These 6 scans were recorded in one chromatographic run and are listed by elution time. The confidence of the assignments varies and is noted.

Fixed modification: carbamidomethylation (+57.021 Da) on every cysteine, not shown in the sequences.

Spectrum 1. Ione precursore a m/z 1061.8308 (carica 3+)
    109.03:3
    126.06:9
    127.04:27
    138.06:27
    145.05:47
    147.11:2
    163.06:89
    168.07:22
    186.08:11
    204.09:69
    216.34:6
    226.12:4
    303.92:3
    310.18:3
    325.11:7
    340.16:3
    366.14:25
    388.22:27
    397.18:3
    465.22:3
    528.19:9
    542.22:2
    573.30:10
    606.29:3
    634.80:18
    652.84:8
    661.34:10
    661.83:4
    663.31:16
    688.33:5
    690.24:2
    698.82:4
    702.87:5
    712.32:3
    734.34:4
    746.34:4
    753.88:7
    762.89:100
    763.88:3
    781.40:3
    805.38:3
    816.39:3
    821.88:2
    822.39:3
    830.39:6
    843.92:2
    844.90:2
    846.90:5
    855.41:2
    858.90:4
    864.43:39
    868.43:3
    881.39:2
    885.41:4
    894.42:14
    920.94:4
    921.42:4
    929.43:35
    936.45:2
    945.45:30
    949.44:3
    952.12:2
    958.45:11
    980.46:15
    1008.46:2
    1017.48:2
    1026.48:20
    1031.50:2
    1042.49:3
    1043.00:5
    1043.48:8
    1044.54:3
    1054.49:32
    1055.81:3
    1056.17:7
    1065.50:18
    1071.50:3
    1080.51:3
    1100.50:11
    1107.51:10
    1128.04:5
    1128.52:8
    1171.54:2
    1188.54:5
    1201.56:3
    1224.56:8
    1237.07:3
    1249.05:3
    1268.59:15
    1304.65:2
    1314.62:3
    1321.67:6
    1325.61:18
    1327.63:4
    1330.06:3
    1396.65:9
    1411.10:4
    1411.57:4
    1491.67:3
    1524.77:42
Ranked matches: {"RPAASSDPFLSLN[+876.3223]STEDLAEGK with an M+2 precursor": "90%"}
Share of listed intensity explained: 25%; Residues whose order the peaks leave open: R1-P2, A3-S6, D7-F9, L10-N13, S14-G21
Fragment assignments: 138.06 oxonium HexNAc fragment; 147.11 y1; 168.07 oxonium HexNAc-2H2O; 186.08 oxonium HexNAc-H2O; 204.09 oxonium HexNAc; 366.14 oxonium HexHexNAc; 465.22 b9^2+; 528.19 oxonium Hex2HexNAc; 753.88 y14-17^2+; 763.88 b15-18^2+; 868.43 y16^2+; 885.41 Y1+Fuc^3+; 929.43 b9; 949.44 y9; 958.45 Y3^3+; 1017.48 y20-18^2+; 1026.48 y20^2+; 1042.49 b20-18^2+; 1043.00 b20-17^2+; 1071.50 b21-17^2+; 1327.63 Y1+Fuc^2+

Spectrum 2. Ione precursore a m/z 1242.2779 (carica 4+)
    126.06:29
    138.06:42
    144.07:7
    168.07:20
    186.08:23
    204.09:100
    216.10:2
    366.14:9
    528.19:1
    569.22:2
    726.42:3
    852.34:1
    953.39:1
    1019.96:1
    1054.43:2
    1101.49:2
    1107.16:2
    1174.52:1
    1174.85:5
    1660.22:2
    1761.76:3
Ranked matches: no reliable match

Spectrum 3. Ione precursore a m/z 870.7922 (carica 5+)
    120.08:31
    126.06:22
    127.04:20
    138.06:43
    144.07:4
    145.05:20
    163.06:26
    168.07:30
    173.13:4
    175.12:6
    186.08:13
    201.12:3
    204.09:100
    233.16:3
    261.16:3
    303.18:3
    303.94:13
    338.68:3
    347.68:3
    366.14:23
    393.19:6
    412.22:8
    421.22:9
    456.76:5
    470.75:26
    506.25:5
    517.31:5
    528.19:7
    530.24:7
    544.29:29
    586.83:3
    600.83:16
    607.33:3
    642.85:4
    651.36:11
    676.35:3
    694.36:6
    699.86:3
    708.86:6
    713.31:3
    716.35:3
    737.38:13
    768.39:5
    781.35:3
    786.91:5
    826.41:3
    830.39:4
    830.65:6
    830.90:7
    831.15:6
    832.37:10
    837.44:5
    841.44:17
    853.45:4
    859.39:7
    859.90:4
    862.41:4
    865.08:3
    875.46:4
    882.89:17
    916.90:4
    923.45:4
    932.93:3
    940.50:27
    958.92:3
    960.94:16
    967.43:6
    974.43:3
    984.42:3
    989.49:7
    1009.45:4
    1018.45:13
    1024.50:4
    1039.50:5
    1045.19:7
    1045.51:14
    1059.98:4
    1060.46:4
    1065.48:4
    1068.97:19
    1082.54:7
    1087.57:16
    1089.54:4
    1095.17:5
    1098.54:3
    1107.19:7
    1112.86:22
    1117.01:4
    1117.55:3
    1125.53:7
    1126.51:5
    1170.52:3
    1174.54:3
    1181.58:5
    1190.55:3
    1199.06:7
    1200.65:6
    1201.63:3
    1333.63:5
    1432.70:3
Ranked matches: {"RHAELSFVFLTDGVTGN[+1216.4229]DSLEESVHSMR": "90%"}
Share of listed intensity explained: 60%; Residues whose order the peaks leave open: R1-L5, G16-D18, S19-L20, S23-V24, S26-M27
Fragment assignments: 120.08 imm F; 138.06 oxonium HexNAc fragment; 144.07 oxonium HexNAc fragment; 168.07 oxonium HexNAc-2H2O; 173.13 internal LS-28; 175.12 y1; 186.08 oxonium HexNAc-H2O; 201.12 internal LS; 204.09 oxonium HexNAc; 233.16 internal FL-28; 261.16 internal FL; 338.68 b6-18^2+; 347.68 b6^2+; 366.14 oxonium HexHexNAc; 393.19 y3; 412.22 b7-18^2+; 421.22 b7^2+; 470.75 b8^2+; 528.19 oxonium Hex2HexNAc; 530.24 y4; 544.29 b9^2+; 600.83 b10^2+; 607.33 b5; 642.85 b11-17^2+; 651.36 b11^2+; 676.35 b6-18; 694.36 b6; 699.86 b12-18^2+; 708.86 b12^2+; 716.35 y6; 737.38 b13^2+; 781.35 y14^2+; 786.91 b14^2+; 837.44 b15^2+; 841.44 b7; 859.39 y16^2+; 916.90 y17^2+; 940.50 b8; 958.92 y18-17^2+; 967.43 y18^2+; 974.43 y8; 1045.19 Y0^3+; 1087.57 b9; 1112.86 Y1^3+; 1174.54 y10; 1200.65 b10

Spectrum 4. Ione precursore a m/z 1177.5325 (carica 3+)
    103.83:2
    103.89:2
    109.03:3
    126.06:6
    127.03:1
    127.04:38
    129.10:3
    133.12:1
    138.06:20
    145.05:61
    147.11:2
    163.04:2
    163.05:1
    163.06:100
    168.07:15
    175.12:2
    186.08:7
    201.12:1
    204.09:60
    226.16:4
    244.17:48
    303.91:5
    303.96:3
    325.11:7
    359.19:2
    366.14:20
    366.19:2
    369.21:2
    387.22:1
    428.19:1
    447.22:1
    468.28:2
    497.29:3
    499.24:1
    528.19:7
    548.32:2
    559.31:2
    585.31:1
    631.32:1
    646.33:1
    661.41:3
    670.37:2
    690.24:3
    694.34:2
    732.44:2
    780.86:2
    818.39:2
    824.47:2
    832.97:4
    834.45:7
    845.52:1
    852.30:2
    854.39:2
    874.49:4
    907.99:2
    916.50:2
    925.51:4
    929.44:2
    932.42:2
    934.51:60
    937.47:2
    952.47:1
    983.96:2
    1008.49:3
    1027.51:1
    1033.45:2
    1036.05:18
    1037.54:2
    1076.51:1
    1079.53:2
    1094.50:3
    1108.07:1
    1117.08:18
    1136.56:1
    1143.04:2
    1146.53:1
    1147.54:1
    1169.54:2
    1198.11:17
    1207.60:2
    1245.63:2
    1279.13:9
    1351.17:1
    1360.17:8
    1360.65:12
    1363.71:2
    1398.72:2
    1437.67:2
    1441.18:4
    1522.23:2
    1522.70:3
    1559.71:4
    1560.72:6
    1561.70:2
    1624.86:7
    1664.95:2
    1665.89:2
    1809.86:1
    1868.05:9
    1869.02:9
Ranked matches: {"LSPIHIALN[+1864.6342]FSLDPK with an M+1 precursor": "90%"}
Share of listed intensity explained: 45%; Residues whose order the peaks leave open: L1-S2, P3-H5, N9-F10, S11-L12
Fragment assignments: 129.10 y1-18; 138.06 oxonium HexNAc fragment; 147.11 y1; 168.07 oxonium HexNAc-2H2O; 186.08 oxonium HexNAc-H2O; 201.12 b2; 204.09 oxonium HexNAc; 226.16 y2-18; 244.17 y2; 359.19 y3; 366.14 oxonium HexHexNAc; 528.19 oxonium Hex2HexNAc; 548.32 b5; 559.31 y5; 661.41 b6; 732.44 b7; 832.97 Y0^2+; 845.52 b8; 934.51 Y1^2+; 1036.05 Y2^2+; 1117.08 Y3^2+; 1198.11 Y4^2+; 1279.13 Y5^2+; 1664.95 Y0

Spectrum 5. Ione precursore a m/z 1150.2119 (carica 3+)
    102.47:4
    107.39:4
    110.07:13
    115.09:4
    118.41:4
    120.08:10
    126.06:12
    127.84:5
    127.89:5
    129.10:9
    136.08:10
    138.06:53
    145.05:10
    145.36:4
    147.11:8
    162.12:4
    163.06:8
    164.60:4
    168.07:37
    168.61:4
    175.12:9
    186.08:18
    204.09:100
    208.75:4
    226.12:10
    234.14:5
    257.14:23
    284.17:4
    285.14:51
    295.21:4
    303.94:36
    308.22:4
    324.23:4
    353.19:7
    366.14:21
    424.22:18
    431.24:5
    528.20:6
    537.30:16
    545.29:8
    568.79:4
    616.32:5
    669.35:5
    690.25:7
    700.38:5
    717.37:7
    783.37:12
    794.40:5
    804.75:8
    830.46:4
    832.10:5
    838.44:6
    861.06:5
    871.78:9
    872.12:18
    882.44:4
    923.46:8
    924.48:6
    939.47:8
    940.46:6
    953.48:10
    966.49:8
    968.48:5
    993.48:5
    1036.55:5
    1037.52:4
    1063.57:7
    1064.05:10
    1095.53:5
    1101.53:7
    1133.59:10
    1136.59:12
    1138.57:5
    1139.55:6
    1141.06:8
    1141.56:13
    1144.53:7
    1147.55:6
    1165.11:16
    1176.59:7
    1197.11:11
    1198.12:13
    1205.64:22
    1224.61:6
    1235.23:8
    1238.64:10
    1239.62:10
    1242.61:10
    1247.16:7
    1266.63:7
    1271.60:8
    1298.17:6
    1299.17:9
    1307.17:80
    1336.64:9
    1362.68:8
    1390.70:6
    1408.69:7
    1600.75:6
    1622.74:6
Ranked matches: {"HFPTELLDSLALENLTANFHK, glycosylated (about 1038 Da of glycan, composition uncertain)": "90%"}
Fragment assignments: 110.07 imm H; 120.08 imm F; 129.10 y1-18; 138.06 oxonium HexNAc fragment; 147.11 y1; 168.07 oxonium HexNAc-2H2O; 186.08 oxonium HexNAc-H2O; 204.09 oxonium HexNAc; 257.14 a2; 284.17 y2; 285.14 b2; 366.14 oxonium HexHexNAc; 431.24 y3; 528.20 oxonium Hex2HexNAc; 545.29 y4; 616.32 y5; 669.35 b12^2+; 717.37 y6; 830.46 y7; 838.44 b7; 871.78 Y1^3+; 872.12 Y1^3+ 13C; 924.48 b17-18^2+; 939.47 Y2^3+; 953.48 b8; 993.48 Y3^3+; 1063.57 y19^2+; 1064.05 b19^2+; 1101.53 Y5^3+; 1205.64 Y0^2+; 1224.61 b11; 1307.17 Y1^2+; 1408.69 Y2^2+

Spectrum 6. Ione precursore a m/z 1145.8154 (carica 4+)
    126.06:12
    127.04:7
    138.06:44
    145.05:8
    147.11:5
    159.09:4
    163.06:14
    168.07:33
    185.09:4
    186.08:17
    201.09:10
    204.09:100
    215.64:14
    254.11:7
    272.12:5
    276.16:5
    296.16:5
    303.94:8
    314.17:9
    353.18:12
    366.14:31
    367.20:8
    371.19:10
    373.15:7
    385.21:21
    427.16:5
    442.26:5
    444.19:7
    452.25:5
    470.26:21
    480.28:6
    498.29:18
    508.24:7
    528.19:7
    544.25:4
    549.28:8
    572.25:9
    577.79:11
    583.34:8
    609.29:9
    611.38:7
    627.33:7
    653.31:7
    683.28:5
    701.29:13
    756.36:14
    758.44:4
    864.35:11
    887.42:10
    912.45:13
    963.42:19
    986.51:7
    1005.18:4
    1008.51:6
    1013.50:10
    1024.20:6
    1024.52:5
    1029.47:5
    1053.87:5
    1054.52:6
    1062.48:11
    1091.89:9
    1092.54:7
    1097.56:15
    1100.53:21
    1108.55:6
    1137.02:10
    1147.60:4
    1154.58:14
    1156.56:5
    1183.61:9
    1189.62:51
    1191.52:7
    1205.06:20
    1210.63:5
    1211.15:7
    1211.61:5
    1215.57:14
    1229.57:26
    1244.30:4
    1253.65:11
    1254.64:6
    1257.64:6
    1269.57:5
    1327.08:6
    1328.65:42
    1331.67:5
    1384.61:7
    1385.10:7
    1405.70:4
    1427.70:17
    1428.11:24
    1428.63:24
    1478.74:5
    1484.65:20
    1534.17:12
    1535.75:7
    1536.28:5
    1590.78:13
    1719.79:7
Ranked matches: none found

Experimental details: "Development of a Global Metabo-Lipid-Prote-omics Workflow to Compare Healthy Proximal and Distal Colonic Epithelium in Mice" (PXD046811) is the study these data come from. In terms of species, the sample is from Mus musculus. Proximal and distal colonic epithelium of healthy wild-type mice were compared using a combined metabolomics, lipidomics and proteomics workflow. Each colon region was sampled from four mice in three biopsies each. The proteomics data are label-free. The peptides come from proteins digested with trypsin. Measured on Q Exactive HF-X (HCD).